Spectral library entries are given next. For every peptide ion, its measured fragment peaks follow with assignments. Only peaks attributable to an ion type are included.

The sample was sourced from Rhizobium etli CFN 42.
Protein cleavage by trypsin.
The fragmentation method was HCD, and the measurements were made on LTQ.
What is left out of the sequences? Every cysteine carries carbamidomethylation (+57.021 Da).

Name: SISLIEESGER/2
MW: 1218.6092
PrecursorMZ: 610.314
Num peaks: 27
173.129 93 a2
175.120 8 y1
183.114 3 b2-H2O
201.124 35 b2
243.135 3 IE internal
270.146 23 b3-H2O
288.157 18 b3
296.198 2 ISL-H2O internal
314.209 3 ISL internal
361.184 5 y3
373.246 2 a4
383.231 19 b4-H2O
401.241 7 b4
410.197 3 y7++
448.217 14 y4
486.333 1 a5
496.316 2 b5-H2O
514.325 1 b5
559.250 2 y5-H2O
577.260 20 y5
688.294 4 y6-H2O
706.303 68 y6
819.388 64 y7
932.472 20 y8
1001.492 5 y9-H2O
1019.504 100 y9
1115.557 1 y10-NH3
Assignment confidence: 0.99

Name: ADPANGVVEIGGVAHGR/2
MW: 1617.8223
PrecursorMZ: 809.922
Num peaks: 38
110.072 3 immonium H
141.103 2 PA-CO internal
169.098 9 PA internal
175.120 11 y1
209.104 2 AH internal
213.089 2 DP internal
232.142 9 y2
271.142 5 NGV internal
283.142 19 PAN internal
284.125 10 b3
340.163 10 PANG internal
355.163 7 b4
369.202 8 y3
439.232 17 PANGV internal
469.208 5 b5
509.201 8 b6-NH3
526.228 11 b6
538.300 2 PANGVV internal
539.306 3 y5
596.330 8 y6
608.271 7 b7-NH3
625.295 14 b7
653.351 47 y7
707.340 2 b8-NH3
707.886 7 y15-H2O++
708.378 15 y15-NH3++
716.890 57 y15++
724.367 7 b8
766.435 29 y8
774.402 3 y16++
853.407 2 b9
877.471 2 y9-H2O
895.478 56 y9
994.547 100 y10
1093.614 17 y11
1150.637 44 y12
1264.684 24 y13
1335.720 5 y14
Assignment confidence: 0.99

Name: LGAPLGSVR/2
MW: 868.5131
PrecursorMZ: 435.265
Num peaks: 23
112.088 2 immonium R-NH3
141.103 26 AP-CO internal
143.119 10 a2
158.093 9 y1-NH3
169.098 31 AP internal
171.114 62 b2
175.120 73 y1
183.150 45 PL-CO internal
211.145 28 PL internal
226.119 2 GAP internal
242.151 12 b3
274.189 2 y2
282.182 13 APL internal
314.694 98 y6++
350.213 6 y7++
400.235 2 y4-H2O
418.243 71 y4
531.327 42 y5
610.370 2 y6-H2O
611.357 5 y6-NH3
628.380 100 y6
699.416 11 y7
756.440 57 y8
Assignment confidence: 0.99